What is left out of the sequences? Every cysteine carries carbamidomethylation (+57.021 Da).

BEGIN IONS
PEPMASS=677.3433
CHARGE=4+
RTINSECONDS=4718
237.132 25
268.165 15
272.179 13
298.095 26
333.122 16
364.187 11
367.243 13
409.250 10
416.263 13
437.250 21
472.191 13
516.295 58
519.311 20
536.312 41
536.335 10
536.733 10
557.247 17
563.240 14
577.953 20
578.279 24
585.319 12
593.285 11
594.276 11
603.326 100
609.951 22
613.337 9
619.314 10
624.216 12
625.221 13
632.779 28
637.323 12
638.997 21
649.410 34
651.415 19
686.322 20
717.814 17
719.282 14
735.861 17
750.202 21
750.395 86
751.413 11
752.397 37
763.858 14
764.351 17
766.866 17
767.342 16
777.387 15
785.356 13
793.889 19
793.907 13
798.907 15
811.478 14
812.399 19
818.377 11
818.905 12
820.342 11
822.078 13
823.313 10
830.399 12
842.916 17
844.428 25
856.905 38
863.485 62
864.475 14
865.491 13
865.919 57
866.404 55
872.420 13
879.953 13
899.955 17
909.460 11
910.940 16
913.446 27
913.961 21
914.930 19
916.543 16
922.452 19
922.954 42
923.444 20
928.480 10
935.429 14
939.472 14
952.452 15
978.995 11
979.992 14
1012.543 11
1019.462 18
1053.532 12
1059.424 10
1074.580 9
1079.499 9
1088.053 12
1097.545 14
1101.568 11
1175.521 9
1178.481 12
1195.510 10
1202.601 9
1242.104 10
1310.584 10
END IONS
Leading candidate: SVIHVLPDEVEHCQSILFSMLPR (90%)
PTMs: only the fixed ones
Chemical formula: C120H192N32O35S2
Theoretical neutral mass: 2705.3669 Da
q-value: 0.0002
Source protein: Phosphorylase b kinase regulatory subunit alpha, liver isoform (PHKA2, P46019)
Residues whose order the peaks leave open: S1-H4, P7-D8, E9-S15, M20-L21, P22-R23
Interpreted peaks:
  367.243 y3-H2O
  437.250 b4
  516.295 y4
  536.312 b5
  585.319 y5-H2O
  603.326 y5
  649.410 b6
  735.861 y12-H2O(2+)
  750.395 y6
  812.399 b21(3+)
  856.905 b15-H2O(2+)
  863.485 y7
  865.919 b15(2+)
  913.446 b16-H2O(2+)
  914.930 y15-NH3(2+)
  922.452 b16(2+)
  922.954 b16(2+) iso1
  923.444 y15(2+)
  978.995 b17(2+)

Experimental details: In terms of species, the sample is from Homo sapiens. The protein sample was treated with trypsin for digestion. Instrument | autoflex.